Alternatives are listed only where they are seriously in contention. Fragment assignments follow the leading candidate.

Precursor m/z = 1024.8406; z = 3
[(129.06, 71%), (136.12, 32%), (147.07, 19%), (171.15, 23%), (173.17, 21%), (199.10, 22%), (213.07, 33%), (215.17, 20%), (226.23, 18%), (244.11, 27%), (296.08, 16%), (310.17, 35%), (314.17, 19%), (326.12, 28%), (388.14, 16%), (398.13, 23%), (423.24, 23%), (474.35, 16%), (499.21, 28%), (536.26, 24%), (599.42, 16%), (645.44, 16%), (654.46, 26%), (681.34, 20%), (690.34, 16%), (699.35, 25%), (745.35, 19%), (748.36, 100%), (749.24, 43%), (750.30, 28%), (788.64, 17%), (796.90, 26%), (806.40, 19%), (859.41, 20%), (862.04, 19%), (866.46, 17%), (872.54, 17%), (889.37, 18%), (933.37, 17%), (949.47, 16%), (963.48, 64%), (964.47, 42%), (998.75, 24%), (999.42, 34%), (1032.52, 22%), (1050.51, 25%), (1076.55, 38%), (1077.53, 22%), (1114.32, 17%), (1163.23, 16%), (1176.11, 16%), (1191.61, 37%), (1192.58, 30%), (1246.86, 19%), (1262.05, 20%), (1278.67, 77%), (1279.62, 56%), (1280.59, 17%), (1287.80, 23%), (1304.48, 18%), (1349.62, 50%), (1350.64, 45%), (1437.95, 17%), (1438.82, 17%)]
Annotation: 147.07 y1 +K, 310.17 y2 +Y, 423.24 y3 +I, 536.26 y4 +L, 748.36 y6 +PD, 963.48 y8 +SQ, 1076.55 y9 +L, 1191.61 y10 +D, 1278.67 y11 +S, 1349.62 y12 +A, 1287.80 y23^2+, 1437.95 y26^2+ +DGQ, 199.10 b2 +TP, 314.17 b3 +D, 499.21 b5 +GQ, 699.35 b7 +SL, 1050.51 b10 +STY, 654.46 b12^2+ +KE, 999.42 b19^2+, 1163.23 b22^2+ +LSQ, 129.06 y1-H2O, 296.08 b3-H2O, 681.34 b7-H2O, 1032.52 b10-H2O, 796.90 b15-H2O^2+, 171.15 a2, 859.41 y7-NH3 or a9, 889.37 b17-NH3^2+ or b17-H2O^2+, 136.12 imm Y, 749.24 y6 iso1, 964.47 y8 iso1, 1077.53 y9 iso1, 1192.58 y10 iso1, 1279.62 y11 iso1, 1350.64 y12 iso1
Candidate peptides:
* TPDGQSLSTYKELCSLASDLSQPDLIYK (confidence 99%)
Precursor error: -0.3 ppm
Backbone bonds with an ion: 16 of 27

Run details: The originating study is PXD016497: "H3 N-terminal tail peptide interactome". The sample is from Xenopus laevis. Experimental condition: material: egg extract; extract: biotinylated H3.3 N-terminal tail peptide pull-down, streptavidin beads. Peptides were produced with trypsin as the protease. How were the spectra acquired? On Orbitrap Fusion, using HCD. Expect fragment mass errors of up to 0.5 m/z.